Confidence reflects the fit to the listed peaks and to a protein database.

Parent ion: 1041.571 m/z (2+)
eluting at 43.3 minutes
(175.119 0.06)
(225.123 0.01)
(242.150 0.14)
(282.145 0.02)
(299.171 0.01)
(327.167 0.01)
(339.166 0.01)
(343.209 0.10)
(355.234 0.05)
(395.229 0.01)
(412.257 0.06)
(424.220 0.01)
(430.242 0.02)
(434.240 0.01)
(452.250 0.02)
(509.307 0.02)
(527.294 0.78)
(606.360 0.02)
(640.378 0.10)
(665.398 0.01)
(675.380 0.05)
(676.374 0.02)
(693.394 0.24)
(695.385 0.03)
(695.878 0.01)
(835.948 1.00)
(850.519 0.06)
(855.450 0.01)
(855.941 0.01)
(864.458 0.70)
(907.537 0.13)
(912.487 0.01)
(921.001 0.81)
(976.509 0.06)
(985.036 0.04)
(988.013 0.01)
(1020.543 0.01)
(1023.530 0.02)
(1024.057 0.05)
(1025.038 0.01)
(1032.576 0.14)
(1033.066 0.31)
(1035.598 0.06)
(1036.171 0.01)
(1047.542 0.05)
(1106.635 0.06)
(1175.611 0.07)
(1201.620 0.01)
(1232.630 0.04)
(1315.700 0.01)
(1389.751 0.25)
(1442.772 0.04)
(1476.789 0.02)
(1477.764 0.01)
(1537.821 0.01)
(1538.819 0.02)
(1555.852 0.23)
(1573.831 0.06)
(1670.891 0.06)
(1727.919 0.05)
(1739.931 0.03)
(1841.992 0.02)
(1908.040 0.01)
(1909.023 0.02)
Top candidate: LQIGPPSPGEAQGPLLPSPAR
Match confidence: near certain, 99%
PTMs: none | Monoisotopic mass: 2081.1269 Da | Intensity explained: 96% | Backbone bonds with an ion: 16 of 20 | Precursor neutral mass: 2081.127 Da | Stretches of unproven order: P8-E10, P14-L15, P19-A20
Ion assignments:
175.119,y1
225.123,b2-NH3
242.150,b2
282.145,PPS internal
299.171,QIG internal
339.166,GPPS internal
343.209,y3
355.234,b3
395.229,b4-NH3
412.257,b4
430.242,y4
509.307,b5
527.294,y5
606.360,b6
640.378,y6
665.398,a7
675.380,b7-H2O
676.374,b7-NH3
693.394,b7
695.385,y14++
835.948,y17++
850.519,y8
855.450,y18-H2O++
855.941,y18-NH3++
864.458,y18++
907.537,y9
912.487,y19-NH3++
921.001,y19++
976.509,b10
985.036,y20++
1032.576,precursor-H2O++
1033.066,precursor-NH3++
1035.598,y10
1047.542,b11
1106.635,y11
1175.611,b12
1232.630,b13
1389.751,y14
1442.772,b15
1476.789,y15
1538.819,b16-NH3
1555.852,b16
1573.831,y16
1670.891,y17
1727.919,y18
1739.931,b18
1908.040,b20

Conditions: Recorded for this sample: run type: standard. The fragmentation method was HCD. No biological sample was used; the peptides were synthesised.